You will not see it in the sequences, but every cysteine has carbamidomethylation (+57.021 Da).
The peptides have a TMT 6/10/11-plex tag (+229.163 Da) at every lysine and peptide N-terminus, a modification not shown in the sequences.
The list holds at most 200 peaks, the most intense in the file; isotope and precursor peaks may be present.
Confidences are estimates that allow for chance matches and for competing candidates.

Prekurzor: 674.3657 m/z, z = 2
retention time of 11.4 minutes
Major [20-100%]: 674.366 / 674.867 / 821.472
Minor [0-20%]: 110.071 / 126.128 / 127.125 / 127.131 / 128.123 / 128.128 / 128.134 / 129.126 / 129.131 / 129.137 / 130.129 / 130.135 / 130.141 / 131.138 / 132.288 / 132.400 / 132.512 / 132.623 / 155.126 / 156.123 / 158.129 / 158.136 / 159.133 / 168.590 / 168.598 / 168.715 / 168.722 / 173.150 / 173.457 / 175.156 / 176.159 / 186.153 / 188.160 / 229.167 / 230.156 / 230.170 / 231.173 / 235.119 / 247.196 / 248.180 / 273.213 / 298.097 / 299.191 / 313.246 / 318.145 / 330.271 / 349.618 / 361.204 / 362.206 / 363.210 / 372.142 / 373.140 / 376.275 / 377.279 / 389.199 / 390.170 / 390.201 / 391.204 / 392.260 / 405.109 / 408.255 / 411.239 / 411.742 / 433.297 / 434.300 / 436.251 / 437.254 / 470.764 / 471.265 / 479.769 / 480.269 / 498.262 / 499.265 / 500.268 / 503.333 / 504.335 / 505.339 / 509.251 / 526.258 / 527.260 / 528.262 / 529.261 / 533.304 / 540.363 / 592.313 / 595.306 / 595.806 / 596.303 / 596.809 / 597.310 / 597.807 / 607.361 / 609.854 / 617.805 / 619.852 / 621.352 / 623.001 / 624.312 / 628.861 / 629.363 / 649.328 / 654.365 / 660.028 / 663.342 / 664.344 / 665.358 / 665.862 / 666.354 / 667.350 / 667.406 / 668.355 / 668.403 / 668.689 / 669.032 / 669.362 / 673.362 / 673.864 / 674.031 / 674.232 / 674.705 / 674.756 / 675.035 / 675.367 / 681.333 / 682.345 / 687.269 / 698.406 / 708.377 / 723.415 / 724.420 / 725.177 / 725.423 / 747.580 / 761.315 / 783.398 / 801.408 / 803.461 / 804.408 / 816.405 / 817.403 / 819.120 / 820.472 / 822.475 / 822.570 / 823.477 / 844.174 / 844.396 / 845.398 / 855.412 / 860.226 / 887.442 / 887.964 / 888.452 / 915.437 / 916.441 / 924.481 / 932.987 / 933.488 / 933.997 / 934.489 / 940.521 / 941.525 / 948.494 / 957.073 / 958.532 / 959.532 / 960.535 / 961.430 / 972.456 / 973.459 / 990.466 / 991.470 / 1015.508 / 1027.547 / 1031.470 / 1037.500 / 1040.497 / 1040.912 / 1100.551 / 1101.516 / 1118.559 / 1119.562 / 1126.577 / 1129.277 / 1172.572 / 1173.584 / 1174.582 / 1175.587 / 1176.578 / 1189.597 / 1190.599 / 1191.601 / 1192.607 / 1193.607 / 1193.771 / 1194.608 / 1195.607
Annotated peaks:
y1 +K 376.275
y2 +G 433.297
y3 +A 504.335
y5 +GY 724.420
y6 +P 821.472
y6(2+) 411.239
y7 +H 958.532
y7(2+) 479.769
b1 +C 390.201
b2 +H 527.260
b3 +P 624.312
b4 +G 681.333
b5 +Y 844.396
b6 +A 915.437
b7 +G 972.456
b2-18 509.251
a1 362.206
a2 499.265
a5 816.405
a6 887.442
parent-18(2+) 665.358
parent(2+) 674.366
int HP 235.119
int PGY 318.145
imm H 110.071
whole tag 230.170
reporter 126.128
reporter 127.125
reporter 127.131
reporter 128.123
reporter 128.128
reporter 128.134
reporter 129.126
reporter 129.131
reporter 129.137
reporter 130.129
reporter 130.135
reporter 130.141
reporter 131.138
whole tag isotope 231.173
a1 isotope 363.210
y1 isotope 377.279
b1 isotope 391.204
y6(2+) isotope 411.742
y2 isotope 434.300
y7(2+) isotope 480.269
a2 isotope 500.268
y3 isotope 505.339
b2 isotope 528.262
b2 2nd isotope 529.261
parent-18(2+) isotope 665.862
parent(2+) isotope 674.867
parent(2+) 2nd isotope 675.367
y5 isotope 725.423
a5 isotope 817.403
y6 isotope 822.475
y6 2nd isotope 823.477
b5 isotope 845.398
a6 isotope 888.452
b6 isotope 916.441
y7 isotope 959.532
y7 2nd isotope 960.535
b7 isotope 973.459
Rank 1: CHPGYAGK
Probability: 0.99
Runners-up: -
Modifications: only the fixed ones
Elemental formula: C54[13C]8H96N14[15N]2O15S
Calculated mass: 1346.7171 Da
Precursor mass error: -0.2 ppm
Intensity explained: 77%
Bond coverage: 7 of 7
Protein: Nephronectin (NPNT, Q6UXI9)
Species: Homo sapiens

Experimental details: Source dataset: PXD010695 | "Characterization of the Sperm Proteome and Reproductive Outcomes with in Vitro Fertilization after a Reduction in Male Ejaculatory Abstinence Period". Species sampled: Homo sapiens. The sample: material: sperm from semen; clinical group: normal. Peptides were generated by digestion with trypsin. Fragment spectra were generated by HCD and measured on Orbitrap Fusion.